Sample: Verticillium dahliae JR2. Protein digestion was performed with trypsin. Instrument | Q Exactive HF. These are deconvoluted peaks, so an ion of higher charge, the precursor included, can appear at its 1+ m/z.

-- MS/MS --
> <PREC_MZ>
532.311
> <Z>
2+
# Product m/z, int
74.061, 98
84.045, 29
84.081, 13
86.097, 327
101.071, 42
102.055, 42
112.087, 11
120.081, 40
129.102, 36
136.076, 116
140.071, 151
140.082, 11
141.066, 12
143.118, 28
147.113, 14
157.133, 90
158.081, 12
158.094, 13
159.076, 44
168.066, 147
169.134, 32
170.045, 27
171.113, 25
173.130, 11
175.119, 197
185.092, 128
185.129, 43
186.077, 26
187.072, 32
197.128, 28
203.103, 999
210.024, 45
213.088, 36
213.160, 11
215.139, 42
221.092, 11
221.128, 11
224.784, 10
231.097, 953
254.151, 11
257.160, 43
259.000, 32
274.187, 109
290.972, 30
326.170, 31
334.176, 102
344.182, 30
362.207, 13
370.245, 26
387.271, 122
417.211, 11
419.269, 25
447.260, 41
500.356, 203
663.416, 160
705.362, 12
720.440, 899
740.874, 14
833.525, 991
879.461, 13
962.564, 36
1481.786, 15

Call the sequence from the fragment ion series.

The precursor ion (m/z 532.311, charge 2+) has a neutral mass of 1062.607 Da.

y ions in order from the C-terminus, measured from water plus a proton (19.018):
y1 175.119: +156.101 = R
y2 274.187: +99.068 = V
y3 387.271: +113.084 = L/I
y4 500.356: +113.085 = L/I
y5 663.416: +163.060 = Y
y6 720.440: +57.024 = G
y7 833.525: +113.085 = L/I
y8 962.564: +129.039 = E
MH+ exceeds the last y ion by 101.05, corresponding to T

b series, reading in from the N-terminus, initial value a proton (1.007):
b2 231.097: +230.090 = a mass that would fit E + T, or M + V
b3 344.182: +113.085 = L/I

TELGYLLVR, calculated mass 1062.607 Da, is the peptide that was matched. These steps cannot tell L from I.

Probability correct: 0.99
Peak labels: [(74.061, "a1"), (84.045, "immonium E-H2O"), (86.097, "immonium L/I"), (102.055, "immonium E"), (112.087, "immonium R-NH3"), (136.076, "immonium Y"), (143.118, "int. LG-CO"), (158.094, "y1-NH3"), (171.113, "int. LG"), (175.119, "y1"), (203.103, "a2"), (213.088, "b2-H2O"), (213.160, "int. LV"), (221.092, "int. GY"), (231.097, "b2"), (257.160, "y2-NH3"), (274.187, "y2"), (326.170, "b3-H2O"), (334.176, "int. LGY"), (344.182, "b3"), (370.245, "y3-NH3"), (387.271, "y3"), (447.260, "int. LGYL"), (500.356, "y4"), (663.416, "y5"), (720.440, "y6"), (833.525, "y7"), (962.564, "y8")]